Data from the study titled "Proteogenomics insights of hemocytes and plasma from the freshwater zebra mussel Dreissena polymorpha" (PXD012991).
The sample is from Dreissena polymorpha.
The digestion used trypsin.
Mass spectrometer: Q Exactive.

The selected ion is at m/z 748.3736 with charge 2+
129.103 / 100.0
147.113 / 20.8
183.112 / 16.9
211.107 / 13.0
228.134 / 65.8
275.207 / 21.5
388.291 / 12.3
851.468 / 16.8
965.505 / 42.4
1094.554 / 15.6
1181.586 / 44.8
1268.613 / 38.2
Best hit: LNSSENTC(cam)TTLKK [confident]
Theoretical neutral mass: 1494.7348 Da | Mass error: -1.4 ppm | Cleavages seen: 8 of 12 | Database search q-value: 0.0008 | Source protein: Uncharacterized protein (DPMN_088340, A0A9D4QX75) | Order taken from the database: L1-N2, T7-T10
Assigned peaks:
147.113: y1
275.207: y2
388.291: y3
851.468: y7
965.505: y8
1094.554: y9
1181.586: y10
1268.613: y11
228.134: b2
129.103: y1-H2O
211.107: b2-NH3